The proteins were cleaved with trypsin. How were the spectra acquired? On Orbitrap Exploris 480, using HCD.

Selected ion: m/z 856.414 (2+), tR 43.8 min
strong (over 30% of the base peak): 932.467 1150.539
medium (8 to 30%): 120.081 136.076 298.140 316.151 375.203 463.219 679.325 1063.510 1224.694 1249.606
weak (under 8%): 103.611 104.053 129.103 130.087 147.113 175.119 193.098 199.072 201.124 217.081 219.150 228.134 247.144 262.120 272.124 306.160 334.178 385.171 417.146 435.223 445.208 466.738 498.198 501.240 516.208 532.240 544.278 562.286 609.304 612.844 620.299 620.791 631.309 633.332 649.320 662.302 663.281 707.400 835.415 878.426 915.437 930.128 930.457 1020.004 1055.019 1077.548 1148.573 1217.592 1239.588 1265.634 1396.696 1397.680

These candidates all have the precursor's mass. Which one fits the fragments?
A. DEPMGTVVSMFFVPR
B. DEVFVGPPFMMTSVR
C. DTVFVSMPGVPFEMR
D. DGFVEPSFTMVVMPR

(C)
Matched b and y ion counts: 1 for A, 1 for B, 14 for C and 1 for D.

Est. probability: 0.99
Peak annotations:
175.119 → y1
306.160 → y2
679.325 → y5
835.415 → y7
932.467 → y8
466.738 → y8^2
1063.510 → y9
1150.539 → y10
1249.606 → y11
217.081 → b2
316.151 → b3
463.219 → b4
562.286 → b5
649.320 → b6
662.302 → y5-NH3
915.437 → y8-NH3
199.072 → b2-H2O
298.140 → b3-H2O
445.208 → b4-H2O
544.278 → b5-H2O
631.309 → b6-H2O
435.223 → a4
201.124 → TV internal
219.150 → VF-CO internal
247.144 → VF internal
334.178 → FVS internal
104.053 → immonium M
120.081 → immonium F